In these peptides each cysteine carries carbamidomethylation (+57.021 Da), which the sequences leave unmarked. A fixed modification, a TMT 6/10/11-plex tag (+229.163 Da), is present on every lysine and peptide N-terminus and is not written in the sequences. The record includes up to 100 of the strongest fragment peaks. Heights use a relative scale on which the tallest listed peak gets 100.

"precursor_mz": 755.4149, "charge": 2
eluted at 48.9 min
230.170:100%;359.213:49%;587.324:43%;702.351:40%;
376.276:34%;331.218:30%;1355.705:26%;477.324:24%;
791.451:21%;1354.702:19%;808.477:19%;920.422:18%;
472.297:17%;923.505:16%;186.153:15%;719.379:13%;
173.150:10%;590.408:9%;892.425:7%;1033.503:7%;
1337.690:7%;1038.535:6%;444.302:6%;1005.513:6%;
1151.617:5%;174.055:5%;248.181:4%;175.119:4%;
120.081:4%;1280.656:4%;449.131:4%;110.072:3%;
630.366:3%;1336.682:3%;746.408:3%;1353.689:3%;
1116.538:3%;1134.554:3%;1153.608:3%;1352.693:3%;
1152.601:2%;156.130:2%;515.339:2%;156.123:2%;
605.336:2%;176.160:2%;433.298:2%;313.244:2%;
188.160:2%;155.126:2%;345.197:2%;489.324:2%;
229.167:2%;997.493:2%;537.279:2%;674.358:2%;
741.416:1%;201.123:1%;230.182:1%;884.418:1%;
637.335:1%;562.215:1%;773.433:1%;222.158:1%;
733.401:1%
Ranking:
* ELDDW[Dioxidation]LTK, probability 90%
Chemical formula: C62[13C]8H110N12[15N]2O22 | Monoisotopic mass: 1508.8128 Da | Mass error: +1.6 ppm | Intensity explained: 74% | Bonds covered: 7 of 7 | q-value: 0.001 | Protein's organism: Mus musculus | Observed mass: 1508.815 Da
Fragment assignments: 230.170 = cleaved tag, 331.218 = a1, 359.213 = b1, 376.276 = y1, 444.302 = a2, 449.131 = internal DDW[Dioxidation], 472.297 = b2, 477.324 = y2, 562.215 = internal LDDW[Dioxidation], 587.324 = b3, 590.408 = y3, 674.358 = a4, 702.351 = b4, 746.408 = parent-H2O++, 791.451 = y4-NH3, 808.477 = y4, 892.425 = a5, 920.422 = b5, 923.505 = y5, 1005.513 = a6, 1033.503 = b6, 1038.535 = y6, 1116.538 = b7-H2O, 1134.554 = b7, 1151.617 = y7

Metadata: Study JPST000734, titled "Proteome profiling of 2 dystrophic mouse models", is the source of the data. The sample was taken from Mus musculus. Protease for the digest: trypsin. Tandem mass spectra were obtained on Q Exactive by means of HCD fragmentation.